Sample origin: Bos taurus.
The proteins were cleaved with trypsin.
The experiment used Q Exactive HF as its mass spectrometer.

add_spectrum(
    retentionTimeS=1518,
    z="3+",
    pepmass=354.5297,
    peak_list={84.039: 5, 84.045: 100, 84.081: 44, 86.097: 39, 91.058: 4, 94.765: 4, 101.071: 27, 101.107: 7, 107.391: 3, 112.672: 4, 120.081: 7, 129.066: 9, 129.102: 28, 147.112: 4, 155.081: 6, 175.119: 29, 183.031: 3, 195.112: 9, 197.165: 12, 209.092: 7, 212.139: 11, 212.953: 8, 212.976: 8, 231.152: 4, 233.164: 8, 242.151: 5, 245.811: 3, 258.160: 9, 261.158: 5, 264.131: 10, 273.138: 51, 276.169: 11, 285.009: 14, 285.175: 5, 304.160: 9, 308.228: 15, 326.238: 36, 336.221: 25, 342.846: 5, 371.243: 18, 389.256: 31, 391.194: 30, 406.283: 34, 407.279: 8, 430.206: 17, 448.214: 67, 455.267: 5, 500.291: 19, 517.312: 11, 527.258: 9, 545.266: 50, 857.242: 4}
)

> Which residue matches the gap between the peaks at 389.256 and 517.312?
The separation is 128.056, consistent with glutamine (Q) at residue mass 128.059.

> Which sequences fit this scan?
KFLQPGSQ[Deamidated]R (near certain)

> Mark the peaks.
84.045 → imm Q-NH3
84.081 → imm K-NH3
86.097 → imm L/I
101.071 → imm Q
101.107 → a1
120.081 → imm F
155.081 → PG internal
175.119 → y1
233.164 → FL-CO internal
242.151 → LQ internal
258.160 → b2-H2O
261.158 → FL internal
264.131 → y5-H2O 2+
273.138 → y5 2+
276.169 → b2
304.160 → y2
371.243 → b3-H2O
389.256 → b3
391.194 → y3
430.206 → y4-H2O
448.214 → y4
500.291 → b4-NH3
517.312 → b4
527.258 → y5-H2O
545.266 → y5

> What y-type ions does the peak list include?
y1, y2, y3, y4 and y5.